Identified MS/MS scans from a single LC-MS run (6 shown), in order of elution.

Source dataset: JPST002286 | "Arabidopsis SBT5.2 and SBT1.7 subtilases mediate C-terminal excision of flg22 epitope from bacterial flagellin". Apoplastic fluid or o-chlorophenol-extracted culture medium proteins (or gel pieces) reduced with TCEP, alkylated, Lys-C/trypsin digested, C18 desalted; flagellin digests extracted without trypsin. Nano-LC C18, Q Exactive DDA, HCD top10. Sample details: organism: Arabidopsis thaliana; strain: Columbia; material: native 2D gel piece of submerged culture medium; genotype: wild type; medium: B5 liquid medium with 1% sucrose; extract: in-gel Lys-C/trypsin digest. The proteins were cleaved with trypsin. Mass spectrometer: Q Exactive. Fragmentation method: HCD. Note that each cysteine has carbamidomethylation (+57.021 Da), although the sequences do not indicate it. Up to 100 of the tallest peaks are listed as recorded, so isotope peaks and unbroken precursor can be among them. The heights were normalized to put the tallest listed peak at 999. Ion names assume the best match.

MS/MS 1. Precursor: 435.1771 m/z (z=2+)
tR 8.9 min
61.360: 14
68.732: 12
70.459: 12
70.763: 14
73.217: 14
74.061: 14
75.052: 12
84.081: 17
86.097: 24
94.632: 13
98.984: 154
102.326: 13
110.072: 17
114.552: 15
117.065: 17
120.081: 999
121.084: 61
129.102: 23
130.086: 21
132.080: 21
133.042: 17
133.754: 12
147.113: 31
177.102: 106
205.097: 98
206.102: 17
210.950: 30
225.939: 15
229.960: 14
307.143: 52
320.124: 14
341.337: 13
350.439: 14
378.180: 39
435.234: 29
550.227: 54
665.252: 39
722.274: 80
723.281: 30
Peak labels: 147.113 (y1), 307.143 (y2), 378.180 (y3), 550.227 (y5), 665.252 (y6), 722.274 (y7), 205.097 (b2), 320.124 (b3), 129.102 (y1-H2O), 130.086 (y1-NH3), 177.102 (a2), 84.081 (immonium K-NH3), 120.081 (immonium F), 133.042 (immonium C(cam)), 121.084 (immonium F 13C), 206.102 (b2 13C), 723.281 (y7 13C)
Best candidate: FGDGDACK (almost certain)

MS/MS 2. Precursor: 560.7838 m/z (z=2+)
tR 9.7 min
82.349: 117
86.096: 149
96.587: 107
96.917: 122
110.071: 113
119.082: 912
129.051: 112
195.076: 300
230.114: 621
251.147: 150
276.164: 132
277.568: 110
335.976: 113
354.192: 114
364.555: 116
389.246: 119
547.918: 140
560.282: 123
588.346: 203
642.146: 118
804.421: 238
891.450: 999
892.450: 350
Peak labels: 276.164 (y2), 389.246 (y3), 588.346 (y5), 804.421 (y7), 891.450 (y8), 230.114 (b2), 86.096 (immonium L/I), 892.450 (y8 13C)
Best candidate: TQSTDQALTR (almost certain)

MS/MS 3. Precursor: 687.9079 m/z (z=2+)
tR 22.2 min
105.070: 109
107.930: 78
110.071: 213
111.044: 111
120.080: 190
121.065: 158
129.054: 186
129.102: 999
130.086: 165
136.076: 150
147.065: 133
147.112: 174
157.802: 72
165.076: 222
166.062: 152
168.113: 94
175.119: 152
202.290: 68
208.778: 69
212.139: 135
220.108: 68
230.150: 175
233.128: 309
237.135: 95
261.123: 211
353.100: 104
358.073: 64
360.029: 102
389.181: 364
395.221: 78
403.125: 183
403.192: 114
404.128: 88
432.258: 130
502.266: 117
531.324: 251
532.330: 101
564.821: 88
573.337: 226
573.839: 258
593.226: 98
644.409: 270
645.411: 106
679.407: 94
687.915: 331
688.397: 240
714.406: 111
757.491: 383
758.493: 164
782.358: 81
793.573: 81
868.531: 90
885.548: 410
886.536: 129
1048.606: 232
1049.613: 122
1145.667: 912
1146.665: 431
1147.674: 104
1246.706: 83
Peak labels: 175.119 (y1), 432.258 (y4), 531.324 (y5), 644.409 (y6), 757.491 (y7), 885.548 (y8), 1048.606 (y9), 1145.667 (y10), 573.337 (y10 2+), 1246.706 (y11), 230.150 (b2), 868.531 (y8-NH3), 564.821 (y10-NH3 2+), 212.139 (b2-H2O), 389.181 (int. PYQ), 502.266 (int. PYQL), 136.076 (immonium Y), 532.330 (y5 13C), 573.839 (y10 2+ 13C), 645.411 (y6 13C), 758.493 (y7 13C), 1049.613 (y9 13C), 1146.665 (y10 13C), 1147.674 (y10 13C2)
Best candidate: KTPYQLLVVASR (almost certain)

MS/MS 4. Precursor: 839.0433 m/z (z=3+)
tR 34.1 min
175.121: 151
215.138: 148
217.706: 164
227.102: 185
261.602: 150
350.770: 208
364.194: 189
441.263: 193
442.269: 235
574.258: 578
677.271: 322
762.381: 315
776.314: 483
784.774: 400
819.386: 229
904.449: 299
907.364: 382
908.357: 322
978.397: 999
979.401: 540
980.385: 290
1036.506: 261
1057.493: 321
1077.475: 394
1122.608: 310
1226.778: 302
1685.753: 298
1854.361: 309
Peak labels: 175.121 (y1), 574.258 (y4), 776.314 (y6), 907.364 (y7), 978.397 (y8), 1077.475 (y9), 762.381 (b6), 1057.493 (b9-H2O), 227.102 (int. PE), 979.401 (y8 13C)
Best candidate: LPTTWYPESFTDVAMSDMHMR (highly likely)

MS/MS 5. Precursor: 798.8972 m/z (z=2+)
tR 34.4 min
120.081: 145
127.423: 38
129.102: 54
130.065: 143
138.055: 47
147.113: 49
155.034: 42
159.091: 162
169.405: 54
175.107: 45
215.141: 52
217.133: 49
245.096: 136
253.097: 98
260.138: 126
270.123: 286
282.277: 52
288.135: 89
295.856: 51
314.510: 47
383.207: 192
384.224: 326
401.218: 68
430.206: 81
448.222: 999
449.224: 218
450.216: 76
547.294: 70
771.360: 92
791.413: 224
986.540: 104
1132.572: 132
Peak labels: 147.113 (y1), 448.222 (y4), 547.294 (y5), 791.413 (y7), 288.135 (b2), 401.218 (b3), 129.102 (y1-H2O), 384.224 (y4-CH4SO), 1132.572 (y11-CH4SO), 270.123 (b2-H2O), 383.207 (b3-H2O), 260.138 (a2), 215.141 (int. TL), 245.096 (int. PM[+15.9949]), 120.081 (immonium F), 159.091 (immonium W), 449.224 (y4 13C)
Best candidate: WTLFGSNPFVPM[+15.9949]GK (highly likely)

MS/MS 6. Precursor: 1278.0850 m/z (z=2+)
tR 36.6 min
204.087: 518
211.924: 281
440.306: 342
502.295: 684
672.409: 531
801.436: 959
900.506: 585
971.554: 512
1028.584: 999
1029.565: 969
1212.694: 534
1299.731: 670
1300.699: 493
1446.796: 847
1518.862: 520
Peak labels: 502.295 (y4), 672.409 (y6), 801.436 (y7), 900.506 (y8), 971.554 (y9), 1028.584 (y10), 1212.694 (y12), 1299.731 (y13), 1446.796 (y14)
Best candidate: DQGSCGSCWAFSAIGAVEGINQIK (highly likely)